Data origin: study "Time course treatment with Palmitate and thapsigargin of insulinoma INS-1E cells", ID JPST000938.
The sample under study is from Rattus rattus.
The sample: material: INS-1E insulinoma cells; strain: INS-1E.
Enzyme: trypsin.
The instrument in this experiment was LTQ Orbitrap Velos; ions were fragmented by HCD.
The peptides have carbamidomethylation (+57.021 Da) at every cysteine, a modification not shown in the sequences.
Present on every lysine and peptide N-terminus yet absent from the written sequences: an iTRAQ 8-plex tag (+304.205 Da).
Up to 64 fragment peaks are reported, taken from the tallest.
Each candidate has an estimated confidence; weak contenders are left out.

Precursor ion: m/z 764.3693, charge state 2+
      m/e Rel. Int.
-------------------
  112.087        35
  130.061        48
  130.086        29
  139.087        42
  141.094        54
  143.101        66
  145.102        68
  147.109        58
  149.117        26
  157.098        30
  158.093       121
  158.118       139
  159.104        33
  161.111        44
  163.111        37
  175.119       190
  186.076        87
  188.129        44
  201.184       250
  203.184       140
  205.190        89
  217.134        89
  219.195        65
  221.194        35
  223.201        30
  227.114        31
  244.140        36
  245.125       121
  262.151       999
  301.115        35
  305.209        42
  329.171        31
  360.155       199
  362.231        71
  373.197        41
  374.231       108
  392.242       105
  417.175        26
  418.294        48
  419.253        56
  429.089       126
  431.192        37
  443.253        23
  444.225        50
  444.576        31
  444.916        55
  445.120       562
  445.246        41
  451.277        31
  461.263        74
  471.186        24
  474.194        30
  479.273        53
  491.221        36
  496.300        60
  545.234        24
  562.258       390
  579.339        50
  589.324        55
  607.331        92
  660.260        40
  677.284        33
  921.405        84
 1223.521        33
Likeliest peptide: SSQPFDAGGDSR
Reliability: confident, 99%
Modifications: only the fixed ones
Calculated mass: 1526.7268 Da
Error: -1.8 ppm
Intensity explained: 50%
Bond coverage: 8 of 11
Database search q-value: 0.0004
Protein: FH2 domain-containing protein 1 (Fhdc1, D3ZL83)
Protein positions: 707-718
Order not fixed by the main ion series: P4-F5, G8-D10
Interpreted peaks: y1 175.12; y2 262.15; y5 491.22; y6 562.26; y7 677.28; y9 921.41; b1 392.24; b2 479.27; b3 607.33; y1-NH3 158.09; y2-H2O 244.14; y2-NH3 245.13; y3-NH3 360.16; y4-NH3 417.18; y5-NH3 474.19; y6-NH3 545.23; y7-NH3 660.26; b2-H2O 461.26; b3-H2O 589.32; a2 451.28; a3 579.34; DAGG internal 301.12; PFDA internal 431.19; imm R-NH3 112.09; intact tag 305.21